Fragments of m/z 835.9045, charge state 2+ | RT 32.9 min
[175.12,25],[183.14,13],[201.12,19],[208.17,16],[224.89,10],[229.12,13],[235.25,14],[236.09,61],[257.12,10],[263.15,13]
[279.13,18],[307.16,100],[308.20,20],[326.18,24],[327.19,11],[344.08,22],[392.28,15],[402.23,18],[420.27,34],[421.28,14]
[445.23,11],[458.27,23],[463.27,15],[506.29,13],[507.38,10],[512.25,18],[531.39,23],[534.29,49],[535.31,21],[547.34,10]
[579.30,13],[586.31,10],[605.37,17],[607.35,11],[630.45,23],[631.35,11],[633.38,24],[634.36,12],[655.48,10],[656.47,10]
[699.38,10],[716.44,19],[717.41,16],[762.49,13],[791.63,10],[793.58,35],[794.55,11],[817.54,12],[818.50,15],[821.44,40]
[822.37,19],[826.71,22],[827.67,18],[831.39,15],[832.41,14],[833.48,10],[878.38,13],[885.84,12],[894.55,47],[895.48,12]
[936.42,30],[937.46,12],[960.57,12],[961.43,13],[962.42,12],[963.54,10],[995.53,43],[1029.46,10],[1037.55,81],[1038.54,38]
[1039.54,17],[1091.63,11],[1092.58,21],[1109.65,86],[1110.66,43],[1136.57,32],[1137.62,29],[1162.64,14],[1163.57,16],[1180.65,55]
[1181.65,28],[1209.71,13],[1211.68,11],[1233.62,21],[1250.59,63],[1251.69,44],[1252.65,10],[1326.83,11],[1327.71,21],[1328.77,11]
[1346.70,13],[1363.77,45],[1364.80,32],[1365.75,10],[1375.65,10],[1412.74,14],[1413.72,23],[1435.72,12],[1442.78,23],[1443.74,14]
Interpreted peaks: y9 = 1109.65, y10 = 1180.65, a5 = 534.29, y7 = 894.55, y9 iso1 = 1110.66, y8 = 995.53, y6 = 793.58, y10 iso1 = 1181.65, y1 = 175.12, b3-H2O = 326.18, y12 = 1442.78, y4 = 531.39, y5 = 630.45, b3 = 344.08, y11 = 1327.71, y9-NH3 = 1092.58, a2 = 201.12, y3 = 402.23, a4 = 463.27, y10-H2O = 1162.64, y12 iso1 = 1443.74, b8 = 878.38, b2 = 229.12, y7 iso1 = 895.48, y6 iso1 = 794.55, y9-H2O = 1091.63, y11 iso1 = 1328.77, y5 iso1 = 631.35
Candidate sequences:
#1 EVDFANTTYVEQVR (0.99)
Modifications: none
Molecular formula: C73H111N19O26
Mass error: -0.2 ppm
Share of listed intensity explained: 33%
Cleavages seen: 11 of 13
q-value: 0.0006
Residues the ladder does not order: E1-V2, Q12-V13

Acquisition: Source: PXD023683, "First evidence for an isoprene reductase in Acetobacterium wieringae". Pooled cell aggregates bead-beaten, 30 kDa filter washed, FASP with DTT/iodoacetamide and trypsin; nanoLC C18 30 min gradient, Orbitrap Fusion Lumos positive ESI data-dependent acquisition, label-free. Experimental condition: organism: enrichment culture (Acetobacterium wieringae and Comamonas sp.); material: cells; medium: H2/bicarbonate minimal medium; treatment: no isoprene; time: 10 days. Protein digestion was performed with trypsin. MS2 spectra: HCD, acquired on Orbitrap Fusion Lumos. Fragment masses are of low resolution, good to about 0.5 m/z.